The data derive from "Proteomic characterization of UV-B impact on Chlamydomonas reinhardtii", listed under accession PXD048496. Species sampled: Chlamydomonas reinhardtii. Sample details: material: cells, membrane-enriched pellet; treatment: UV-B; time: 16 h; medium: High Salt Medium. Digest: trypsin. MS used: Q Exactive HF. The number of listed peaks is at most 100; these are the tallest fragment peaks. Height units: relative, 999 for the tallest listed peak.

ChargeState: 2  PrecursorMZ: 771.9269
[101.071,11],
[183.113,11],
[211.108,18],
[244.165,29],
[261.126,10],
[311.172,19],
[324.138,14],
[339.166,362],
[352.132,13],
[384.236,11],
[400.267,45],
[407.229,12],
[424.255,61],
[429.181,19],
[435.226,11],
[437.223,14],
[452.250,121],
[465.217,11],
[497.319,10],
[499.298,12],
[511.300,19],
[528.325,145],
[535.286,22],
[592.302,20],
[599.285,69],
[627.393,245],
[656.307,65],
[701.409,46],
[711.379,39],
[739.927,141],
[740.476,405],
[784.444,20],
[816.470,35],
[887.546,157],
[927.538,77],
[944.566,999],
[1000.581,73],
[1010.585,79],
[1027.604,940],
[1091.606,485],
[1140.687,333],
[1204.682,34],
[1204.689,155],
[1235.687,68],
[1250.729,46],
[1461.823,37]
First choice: (-17.03)-QVQIM(+15.99)GFLVQRPK
Certainty: very strong
Calculated mass: 1541.8388 Da
Mass error: +0.3 ppm
Intensity explained: 91%
Bond coverage: 10 of 12
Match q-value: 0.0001
Annotated peaks: 244.165 is y2, 400.267 is y3, 528.325 is y4, 627.393 is y5, 740.476 is y6, 887.546 is y7, 944.566 is y8, 1091.606 is y9, 1204.689 is y10, 211.108 is b2, 339.166 is b3, 452.250 is b4, 599.285 is b5, 656.307 is b6, 511.300 is y4-NH3, 927.538 is y8-NH3, 1027.604 is y9-CH4SO, 1140.687 is y10-CH4SO, 435.226 is b4-NH3, 535.286 is b5-CH4SO, 1235.687 is b11-CH4SO, 183.113 is a2, 311.172 is a3, 424.255 is a4, 739.927 is p-CH4SO++, 261.126 is internal IM(+15.99), 352.132 is internal M(+15.99)GF, 384.236 is internal VQR, 465.217 is internal IM(+15.99)GF, 497.319 is internal LVQR, 101.071 is immonium Q